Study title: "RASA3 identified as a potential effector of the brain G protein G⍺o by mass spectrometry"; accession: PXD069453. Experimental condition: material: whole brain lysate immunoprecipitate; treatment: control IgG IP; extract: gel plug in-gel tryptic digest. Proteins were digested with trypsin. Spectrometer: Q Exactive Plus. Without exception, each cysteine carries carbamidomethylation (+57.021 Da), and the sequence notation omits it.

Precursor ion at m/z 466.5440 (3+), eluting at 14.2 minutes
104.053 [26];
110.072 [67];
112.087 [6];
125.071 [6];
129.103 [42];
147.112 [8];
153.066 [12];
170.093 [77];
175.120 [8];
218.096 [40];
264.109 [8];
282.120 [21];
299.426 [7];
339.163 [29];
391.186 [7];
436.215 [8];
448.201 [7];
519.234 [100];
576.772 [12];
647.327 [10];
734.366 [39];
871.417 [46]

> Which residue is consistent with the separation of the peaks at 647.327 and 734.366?
Observed 87.039, residue mass 87.032, matched to serine (S).

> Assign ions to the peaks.
immonium M = 104.053, immonium H = 110.072, immonium R-NH3 = 112.087, y1 = 175.120, a2 = 218.096, b5 2+ = 264.109, int SGH = 282.120, y7 2+ = 436.215, y4 = 519.234, y10 2+ = 576.772, y5 = 647.327, y6 = 734.366, y7 = 871.417

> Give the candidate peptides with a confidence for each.
NMSGHHSKPCSR - 99%